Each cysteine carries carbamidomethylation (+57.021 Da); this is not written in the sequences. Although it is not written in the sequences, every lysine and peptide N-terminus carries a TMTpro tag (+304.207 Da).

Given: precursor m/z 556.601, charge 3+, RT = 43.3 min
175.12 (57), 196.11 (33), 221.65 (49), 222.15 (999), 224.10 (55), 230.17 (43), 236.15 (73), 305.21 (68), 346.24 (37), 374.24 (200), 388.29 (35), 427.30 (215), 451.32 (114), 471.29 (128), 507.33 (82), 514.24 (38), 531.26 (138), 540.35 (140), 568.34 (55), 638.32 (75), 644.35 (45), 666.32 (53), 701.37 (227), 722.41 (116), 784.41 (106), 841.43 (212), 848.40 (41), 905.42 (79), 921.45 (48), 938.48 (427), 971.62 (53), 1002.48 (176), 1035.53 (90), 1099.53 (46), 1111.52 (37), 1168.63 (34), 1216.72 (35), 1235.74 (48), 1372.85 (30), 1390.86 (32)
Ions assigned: y1 +R 175.12; y4 +NQN 531.26; y5 +L 644.35; y6 +G 701.37; y7 +M(+15.99) 848.40; y8 +G 905.42; y9 +P 1002.48; y10 +P 1099.53; b3 +S(+79.97)PP 666.32; y4-NH3 514.24; y7-CH4SO 784.41; y8-CH4SO 841.43; y9-CH4SO 938.48; y10-CH4SO 1035.53; b2-H3PO4 471.29; b3-H3PO4 568.34; b5-H3PO4 722.41; a3 638.32; whole tag 305.21
Hits: {"S(+79.97)PPPGM(+15.99)GLNQNR": "99%"}
PTMs: phosphorylation on S1 and oxidation on M6
Molecular formula: C60[13C]7H112N19[15N]2O24PS
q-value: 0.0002
Taxon: Mus musculus
Neutral mass: 1666.781 Da

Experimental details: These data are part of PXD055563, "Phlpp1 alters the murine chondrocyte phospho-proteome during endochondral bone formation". The sample under study is from Mus musculus. Conditions of this sample: material: chondrocytes; extract: phosphopeptide enriched (Fe-NTA); fraction: 11. Enzymatic digestion was performed using trypsin. Instrument for these spectra: Orbitrap Fusion Lumos.